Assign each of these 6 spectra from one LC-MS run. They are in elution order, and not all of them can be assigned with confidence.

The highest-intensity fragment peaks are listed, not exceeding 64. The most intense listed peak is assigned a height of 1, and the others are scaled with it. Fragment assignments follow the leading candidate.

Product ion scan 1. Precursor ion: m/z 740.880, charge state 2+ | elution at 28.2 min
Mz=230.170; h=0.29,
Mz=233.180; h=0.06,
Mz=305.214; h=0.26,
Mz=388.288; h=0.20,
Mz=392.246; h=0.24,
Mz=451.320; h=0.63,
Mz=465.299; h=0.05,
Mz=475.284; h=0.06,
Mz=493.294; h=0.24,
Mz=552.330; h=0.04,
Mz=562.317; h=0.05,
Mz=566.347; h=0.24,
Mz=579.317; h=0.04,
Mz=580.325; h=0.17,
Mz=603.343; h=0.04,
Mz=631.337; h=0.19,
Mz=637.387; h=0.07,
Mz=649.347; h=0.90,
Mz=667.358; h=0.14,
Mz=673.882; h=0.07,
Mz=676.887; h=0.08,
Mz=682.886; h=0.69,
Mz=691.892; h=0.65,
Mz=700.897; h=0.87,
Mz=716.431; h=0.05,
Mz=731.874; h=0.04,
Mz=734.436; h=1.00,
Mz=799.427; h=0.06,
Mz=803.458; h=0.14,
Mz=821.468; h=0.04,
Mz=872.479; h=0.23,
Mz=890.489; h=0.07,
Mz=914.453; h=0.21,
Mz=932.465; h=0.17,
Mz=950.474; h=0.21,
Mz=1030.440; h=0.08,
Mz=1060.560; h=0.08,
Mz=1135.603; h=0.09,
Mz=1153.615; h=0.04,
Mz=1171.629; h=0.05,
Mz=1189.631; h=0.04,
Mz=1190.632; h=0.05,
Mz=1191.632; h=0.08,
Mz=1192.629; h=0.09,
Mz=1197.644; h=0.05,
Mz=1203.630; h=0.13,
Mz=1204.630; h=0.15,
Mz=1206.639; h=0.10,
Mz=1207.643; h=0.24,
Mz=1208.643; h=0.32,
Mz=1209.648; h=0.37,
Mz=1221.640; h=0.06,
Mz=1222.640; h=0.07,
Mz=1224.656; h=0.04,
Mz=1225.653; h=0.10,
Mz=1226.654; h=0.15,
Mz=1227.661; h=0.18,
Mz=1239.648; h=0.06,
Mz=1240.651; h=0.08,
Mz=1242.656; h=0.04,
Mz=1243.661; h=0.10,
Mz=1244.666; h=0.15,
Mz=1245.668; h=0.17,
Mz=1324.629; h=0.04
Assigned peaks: y1 +K[TMTpro] = 451.320, y2 +D = 566.347, y3 +A = 637.387, y4 +P = 734.436, b1 +[TMTpro]-S = 392.246, b2 +T = 493.294, b3 +S = 580.325, b7 = 1030.440, y4-H2O = 716.431, y5-H3PO4 = 803.458, y6-H3PO4 = 890.489, b2-H2O = 475.284, b3-H2O = 562.317, b4-H3PO4 = 649.347, b7-H3PO4 = 932.465, a2 = 465.299, a3 = 552.330, precursor-H3PO4++ = 691.892, precursor-H2O++ = 731.874, intact tag = 305.214
Suggested sequence: [TMTpro]-STSS[Phospho]PADK[TMTpro]
Reliability: confident

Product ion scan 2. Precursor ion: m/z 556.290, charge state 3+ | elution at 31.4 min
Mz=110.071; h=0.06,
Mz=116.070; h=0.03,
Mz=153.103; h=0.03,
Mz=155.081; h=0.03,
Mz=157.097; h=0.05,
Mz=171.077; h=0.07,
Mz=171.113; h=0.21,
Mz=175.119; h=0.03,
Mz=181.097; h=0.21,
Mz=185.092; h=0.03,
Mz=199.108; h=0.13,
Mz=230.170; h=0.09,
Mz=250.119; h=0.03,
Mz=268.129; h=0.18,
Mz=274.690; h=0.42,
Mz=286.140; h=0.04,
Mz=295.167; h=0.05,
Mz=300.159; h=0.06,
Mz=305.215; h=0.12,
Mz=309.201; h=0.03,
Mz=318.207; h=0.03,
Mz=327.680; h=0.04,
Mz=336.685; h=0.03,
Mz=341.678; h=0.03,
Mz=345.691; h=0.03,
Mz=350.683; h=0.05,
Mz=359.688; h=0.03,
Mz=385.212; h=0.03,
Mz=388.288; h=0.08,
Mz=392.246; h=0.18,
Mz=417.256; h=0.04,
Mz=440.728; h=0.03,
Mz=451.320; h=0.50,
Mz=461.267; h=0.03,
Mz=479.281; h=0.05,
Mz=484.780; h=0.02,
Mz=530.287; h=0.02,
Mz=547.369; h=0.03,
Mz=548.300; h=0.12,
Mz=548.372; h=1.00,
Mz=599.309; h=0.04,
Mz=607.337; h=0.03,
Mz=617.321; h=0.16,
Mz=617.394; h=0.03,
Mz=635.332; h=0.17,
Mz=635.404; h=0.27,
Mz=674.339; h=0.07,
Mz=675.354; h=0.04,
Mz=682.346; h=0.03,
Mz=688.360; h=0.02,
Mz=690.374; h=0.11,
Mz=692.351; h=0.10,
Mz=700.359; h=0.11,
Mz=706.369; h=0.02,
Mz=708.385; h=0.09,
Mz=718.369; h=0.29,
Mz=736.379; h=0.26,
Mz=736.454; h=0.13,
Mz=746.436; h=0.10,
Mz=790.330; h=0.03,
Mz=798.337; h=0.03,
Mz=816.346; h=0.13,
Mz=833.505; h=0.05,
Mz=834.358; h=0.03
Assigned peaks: y1 +K[TMTpro] = 451.320, y2 +P = 548.372, y2++ = 274.690, y3 +S = 635.404, y3++ = 318.207, y4 +T = 736.454, y5 +P = 833.505, y5++ = 417.256, b1 +[TMTpro]-S = 392.246, b2 +S = 479.281, b5 +S[Phospho]ST = 834.358, y3-H2O = 617.394, y3-H2O++ = 309.201, b2-H2O = 461.267, b3-H3PO4 = 548.300, b4-H3PO4 = 635.332, b5-H3PO4 = 736.379, b5-H2O = 816.346, internal SP-CO = 157.097, internal TP-CO = 171.113, internal TP-H2O = 181.097, internal SP = 185.092, internal TP = 199.108, internal STP-H2O = 268.129, internal STP = 286.140, intact tag = 305.215
Suggested sequence: [TMTpro]-SSS[Phospho]STPTSPK[TMTpro]
Reliability: leaning
Also possible: [TMTpro]-SSSS[Phospho]TPTSPK[TMTpro] [doubtful]
The doubt is over which residue is modified.

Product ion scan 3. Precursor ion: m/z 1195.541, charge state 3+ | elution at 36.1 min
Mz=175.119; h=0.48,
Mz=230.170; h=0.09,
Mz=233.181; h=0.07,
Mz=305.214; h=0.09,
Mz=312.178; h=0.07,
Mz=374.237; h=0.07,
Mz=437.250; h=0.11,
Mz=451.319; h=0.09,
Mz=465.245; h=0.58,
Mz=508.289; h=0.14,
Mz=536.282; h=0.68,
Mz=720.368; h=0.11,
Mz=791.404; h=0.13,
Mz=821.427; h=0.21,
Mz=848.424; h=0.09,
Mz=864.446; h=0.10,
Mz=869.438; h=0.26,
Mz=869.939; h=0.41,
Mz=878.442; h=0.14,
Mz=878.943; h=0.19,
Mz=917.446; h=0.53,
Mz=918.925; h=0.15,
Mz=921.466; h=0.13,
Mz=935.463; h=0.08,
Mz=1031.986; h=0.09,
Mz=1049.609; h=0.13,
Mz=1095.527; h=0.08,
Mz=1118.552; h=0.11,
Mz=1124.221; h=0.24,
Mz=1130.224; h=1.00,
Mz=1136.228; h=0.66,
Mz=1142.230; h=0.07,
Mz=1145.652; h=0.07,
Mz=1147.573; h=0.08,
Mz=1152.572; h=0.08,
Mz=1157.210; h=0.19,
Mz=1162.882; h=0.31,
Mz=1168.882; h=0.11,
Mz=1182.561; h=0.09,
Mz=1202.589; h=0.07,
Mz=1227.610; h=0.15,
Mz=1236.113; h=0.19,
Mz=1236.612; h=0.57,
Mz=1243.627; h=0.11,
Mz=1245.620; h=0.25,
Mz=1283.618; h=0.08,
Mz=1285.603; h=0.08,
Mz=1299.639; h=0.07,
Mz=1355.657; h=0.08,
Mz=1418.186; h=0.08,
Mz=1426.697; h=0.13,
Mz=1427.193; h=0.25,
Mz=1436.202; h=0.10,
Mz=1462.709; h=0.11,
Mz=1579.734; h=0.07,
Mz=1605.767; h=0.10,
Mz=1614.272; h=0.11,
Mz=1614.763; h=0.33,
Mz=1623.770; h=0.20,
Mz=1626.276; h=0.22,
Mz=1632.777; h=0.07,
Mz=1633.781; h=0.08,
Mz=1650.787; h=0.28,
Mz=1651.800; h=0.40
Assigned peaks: y1 +R = 175.119, y2 +H = 312.178, y7 = 864.446, y8 +G = 921.466, y10 +SS = 1095.527, y11 +S = 1182.561, y12 +T = 1283.618, y17 = 1650.787, b1 +[TMTpro]-C[Carbamidomethyl] = 465.245, b2 +A = 536.282, b4 +PS = 720.368, b5 +A = 791.404, b6 +G = 848.424, y17-H2O = 1632.777, y17-NH3 = 1633.781, y26-H3PO4++ = 1236.113, b7-H3PO4 = 917.446, b11-H3PO4 = 1227.610, a1 = 437.250, a2 = 508.289, intact tag = 305.214, y26-H3PO4++ iso1 = 1236.612, y17 iso1 = 1651.800
Suggested sequence: [TMTpro]-C[Carbamidomethyl]APSAGS[Phospho]PAAAVGRES[Phospho]PGAAATSSSGPQAQQHR at M+1
Reliability: leaning

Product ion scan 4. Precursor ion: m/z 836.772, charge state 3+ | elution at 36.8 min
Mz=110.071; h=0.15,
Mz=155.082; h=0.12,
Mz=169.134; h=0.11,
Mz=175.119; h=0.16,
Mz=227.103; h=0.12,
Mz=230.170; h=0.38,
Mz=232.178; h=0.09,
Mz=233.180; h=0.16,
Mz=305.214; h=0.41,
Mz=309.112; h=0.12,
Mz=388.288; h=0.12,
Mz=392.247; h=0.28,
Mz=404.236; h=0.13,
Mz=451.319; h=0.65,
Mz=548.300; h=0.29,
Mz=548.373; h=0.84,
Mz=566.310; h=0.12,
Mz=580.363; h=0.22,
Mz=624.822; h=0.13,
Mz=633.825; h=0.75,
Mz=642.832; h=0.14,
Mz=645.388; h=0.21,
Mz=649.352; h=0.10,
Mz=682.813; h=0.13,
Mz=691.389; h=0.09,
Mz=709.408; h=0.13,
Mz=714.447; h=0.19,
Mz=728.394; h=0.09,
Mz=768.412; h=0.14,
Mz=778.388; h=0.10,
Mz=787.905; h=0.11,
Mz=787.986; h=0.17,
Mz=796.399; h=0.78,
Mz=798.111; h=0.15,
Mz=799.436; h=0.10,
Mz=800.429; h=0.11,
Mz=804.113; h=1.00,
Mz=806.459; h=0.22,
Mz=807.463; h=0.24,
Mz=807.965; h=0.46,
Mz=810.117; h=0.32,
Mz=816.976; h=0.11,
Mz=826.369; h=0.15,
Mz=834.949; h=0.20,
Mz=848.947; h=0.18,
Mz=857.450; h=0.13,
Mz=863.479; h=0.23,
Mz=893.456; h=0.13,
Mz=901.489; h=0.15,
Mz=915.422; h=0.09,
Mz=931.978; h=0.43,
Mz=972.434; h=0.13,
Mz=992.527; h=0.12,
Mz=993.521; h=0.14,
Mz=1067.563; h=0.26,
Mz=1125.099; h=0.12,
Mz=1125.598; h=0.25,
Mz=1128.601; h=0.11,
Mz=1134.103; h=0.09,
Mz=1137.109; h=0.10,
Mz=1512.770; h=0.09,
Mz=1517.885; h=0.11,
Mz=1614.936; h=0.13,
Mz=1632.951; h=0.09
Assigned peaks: y1 +K[TMTpro] = 451.319, y2 +P = 548.373, b1 +[TMTpro]-S = 392.247, b3 +SS = 566.310, b5 +TE = 796.399, b6 +P = 893.456, b13++ = 848.947, y4-H3PO4 = 714.447, y11-H3PO4 = 1517.885, y12-H3PO4 = 1614.936, y12-H3PO4++ = 807.965, b3-H2O = 548.300, b4-H2O = 649.352, b5-H2O = 778.388, b15-H3PO4++ = 931.978, precursor-H3PO4+++ = 804.113, internal EP = 227.103, intact tag = 305.214
Suggested sequence: [TMTpro]-SSSTEPPPPVRQEPS[Phospho]PK[TMTpro]
Reliability: fairly confident

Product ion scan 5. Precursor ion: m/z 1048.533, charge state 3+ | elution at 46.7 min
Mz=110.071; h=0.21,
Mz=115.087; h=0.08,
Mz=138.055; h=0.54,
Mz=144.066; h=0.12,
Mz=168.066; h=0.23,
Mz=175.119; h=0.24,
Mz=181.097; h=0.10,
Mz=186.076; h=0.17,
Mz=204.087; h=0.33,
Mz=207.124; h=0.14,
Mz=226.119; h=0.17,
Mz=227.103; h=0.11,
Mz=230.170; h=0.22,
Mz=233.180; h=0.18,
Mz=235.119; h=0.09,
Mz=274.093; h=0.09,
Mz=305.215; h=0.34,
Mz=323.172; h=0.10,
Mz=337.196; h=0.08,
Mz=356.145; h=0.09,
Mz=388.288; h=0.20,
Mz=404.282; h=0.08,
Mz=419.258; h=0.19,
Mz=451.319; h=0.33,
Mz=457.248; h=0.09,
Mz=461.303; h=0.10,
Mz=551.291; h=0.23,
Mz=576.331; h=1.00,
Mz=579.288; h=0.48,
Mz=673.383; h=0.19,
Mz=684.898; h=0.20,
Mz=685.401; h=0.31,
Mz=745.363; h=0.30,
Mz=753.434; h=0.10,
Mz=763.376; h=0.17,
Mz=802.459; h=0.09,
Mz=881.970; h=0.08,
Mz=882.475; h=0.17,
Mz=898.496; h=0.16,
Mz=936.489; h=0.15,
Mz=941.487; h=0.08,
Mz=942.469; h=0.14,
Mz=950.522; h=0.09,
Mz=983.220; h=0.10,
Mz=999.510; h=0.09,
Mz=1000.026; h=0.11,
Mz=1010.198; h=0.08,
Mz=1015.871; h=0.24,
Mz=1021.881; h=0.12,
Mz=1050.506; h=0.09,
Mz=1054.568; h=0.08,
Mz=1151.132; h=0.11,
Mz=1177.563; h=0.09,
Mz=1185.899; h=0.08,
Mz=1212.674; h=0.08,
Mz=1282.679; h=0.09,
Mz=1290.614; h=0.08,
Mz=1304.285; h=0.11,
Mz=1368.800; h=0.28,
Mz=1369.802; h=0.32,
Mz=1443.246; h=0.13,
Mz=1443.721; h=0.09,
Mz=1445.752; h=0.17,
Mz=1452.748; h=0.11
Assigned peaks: y1 +K[TMTpro] = 451.319, y6 = 1368.800, y6++ = 684.898, y7++ +H = 753.434, y9++ +C[Carbamidomethyl]P = 881.970, b1 +[TMTpro]-N = 419.258, b2 +C[Carbamidomethyl] = 579.288, b4-H3PO4 = 745.363, b6-H3PO4 = 941.487, b7-H3PO4 = 1054.568, a2 = 551.291, imm(H) = 110.071, intact tag = 305.215, y6++ iso1 = 685.401, y9++ iso1 = 882.475, y6 iso1 = 1369.802
Suggested sequence: [TMTpro]-NC[Carbamidomethyl]PS[Phospho]PVLIDC[Carbamidomethyl]PHPNC[Carbamidomethyl]NK[TMTpro]K[TMTpro] at M+1
Reliability: confident

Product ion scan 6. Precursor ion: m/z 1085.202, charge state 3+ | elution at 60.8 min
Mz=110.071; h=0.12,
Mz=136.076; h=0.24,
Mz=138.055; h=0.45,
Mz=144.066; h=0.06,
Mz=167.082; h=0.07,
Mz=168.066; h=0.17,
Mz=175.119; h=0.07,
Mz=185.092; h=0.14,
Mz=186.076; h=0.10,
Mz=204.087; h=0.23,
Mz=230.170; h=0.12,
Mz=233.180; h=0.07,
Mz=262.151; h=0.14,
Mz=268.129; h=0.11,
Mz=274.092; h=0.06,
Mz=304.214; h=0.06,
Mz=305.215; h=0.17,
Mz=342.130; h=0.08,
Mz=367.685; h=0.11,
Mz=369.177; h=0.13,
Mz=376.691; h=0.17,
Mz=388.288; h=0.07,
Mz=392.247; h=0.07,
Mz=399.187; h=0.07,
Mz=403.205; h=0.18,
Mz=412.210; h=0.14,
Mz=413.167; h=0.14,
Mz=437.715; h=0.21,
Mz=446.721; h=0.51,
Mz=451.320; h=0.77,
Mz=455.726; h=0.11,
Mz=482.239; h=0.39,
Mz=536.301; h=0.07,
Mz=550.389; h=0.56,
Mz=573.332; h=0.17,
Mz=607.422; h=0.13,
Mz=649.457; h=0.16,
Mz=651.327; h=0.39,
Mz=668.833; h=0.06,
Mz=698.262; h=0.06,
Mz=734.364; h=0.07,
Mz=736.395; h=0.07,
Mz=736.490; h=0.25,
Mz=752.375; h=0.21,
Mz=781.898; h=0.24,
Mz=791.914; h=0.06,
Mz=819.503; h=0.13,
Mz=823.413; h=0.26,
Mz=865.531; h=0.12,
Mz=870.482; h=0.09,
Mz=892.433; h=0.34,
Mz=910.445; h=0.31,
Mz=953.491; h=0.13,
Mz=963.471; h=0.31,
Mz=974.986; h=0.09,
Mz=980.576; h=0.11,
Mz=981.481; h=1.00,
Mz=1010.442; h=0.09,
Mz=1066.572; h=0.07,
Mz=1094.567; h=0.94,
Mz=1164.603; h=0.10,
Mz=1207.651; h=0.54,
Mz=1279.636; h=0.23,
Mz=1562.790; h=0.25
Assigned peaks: y1 +K[TMTpro] = 451.320, y2 +V = 550.389, y3 +V = 649.457, y4 +S = 736.490, y5 +E = 865.531, b1 +[TMTpro]-S = 392.247, b3 +GS = 536.301, b4 +D = 651.327, b5 +T = 752.375, b6 +A = 823.413, b7 +S = 910.445, b8 +A = 981.481, b9 +I = 1094.567, b10 +I = 1207.651, y8-H3PO4 = 1164.603, y9-H3PO4 = 1279.636, y12-H3PO4 = 1562.790, y12-H3PO4++ = 781.898, y16-H3PO4++ = 974.986, b5-H2O = 734.364, b7-H2O = 892.433, b8-H2O = 963.471, a8 = 953.491, a9 = 1066.572, internal PS-H2O = 167.082, internal PS = 185.092, internal PSVD = 399.187, intact tag = 305.215
Suggested sequence: [TMTpro]-SGSDTASAIIPSTTPSVDS[Phospho]DDESVVK[TMTpro]
Reliability: fairly confident

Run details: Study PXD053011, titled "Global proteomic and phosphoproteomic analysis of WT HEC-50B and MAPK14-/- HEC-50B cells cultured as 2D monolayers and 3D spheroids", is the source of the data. Origin (species): Homo sapiens. Experimental condition: strain: HEC-50B; material: cells; time: 12 days culture; extract: phosphopeptides (Fe-NTA enrichment); mixed conditions: wild type and MAPK14 knockout, 2D monolayer and 3D spheroid; fraction: 4. The peptides come from proteins digested with trypsin. Spectra were acquired by HCD fragmentation; the instrument was Orbitrap Exploris 480.